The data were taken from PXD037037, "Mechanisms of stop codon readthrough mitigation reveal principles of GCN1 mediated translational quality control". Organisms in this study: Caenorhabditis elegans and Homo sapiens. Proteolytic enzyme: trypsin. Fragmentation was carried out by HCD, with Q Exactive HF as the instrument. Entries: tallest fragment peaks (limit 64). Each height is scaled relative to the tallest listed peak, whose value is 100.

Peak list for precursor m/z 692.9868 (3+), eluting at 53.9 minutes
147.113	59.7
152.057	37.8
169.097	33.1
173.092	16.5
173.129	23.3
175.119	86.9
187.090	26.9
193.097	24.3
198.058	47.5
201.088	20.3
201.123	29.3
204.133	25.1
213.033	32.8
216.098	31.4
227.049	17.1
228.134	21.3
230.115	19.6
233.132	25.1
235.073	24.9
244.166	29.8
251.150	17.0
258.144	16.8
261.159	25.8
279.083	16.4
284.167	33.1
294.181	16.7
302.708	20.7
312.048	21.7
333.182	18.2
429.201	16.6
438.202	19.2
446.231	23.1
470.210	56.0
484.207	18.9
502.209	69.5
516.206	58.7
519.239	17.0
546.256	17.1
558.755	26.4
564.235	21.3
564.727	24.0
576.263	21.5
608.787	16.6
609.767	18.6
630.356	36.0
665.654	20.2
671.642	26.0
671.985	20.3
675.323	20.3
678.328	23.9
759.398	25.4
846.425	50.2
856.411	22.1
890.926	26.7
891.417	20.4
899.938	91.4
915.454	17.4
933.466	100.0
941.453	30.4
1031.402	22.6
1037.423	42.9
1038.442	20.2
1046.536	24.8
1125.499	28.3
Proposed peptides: {"M(+15.99)MSNEREHLSSEALEAAR": "55%", "MM(+15.99)SNEREHLSSEALEAAR": "45%"}
The fragments leave the site open.
Protein match: Large ribosomal subunit protein uL16 (rpl-10L, Q09533)
Matched peaks for the leading candidate:
175.119 → y1
279.083 → b2
446.231 → y4
516.206 → b8²⁺
564.235 → b9-NH3²⁺
630.356 → y6
759.398 → y7
846.425 → y8
856.411 → y15²⁺
890.926 → y16-H2O²⁺
891.417 → y16-NH3²⁺
899.938 → y16²⁺
915.454 → y9-H2O
933.466 → y9
1031.402 → b8
1046.536 → y10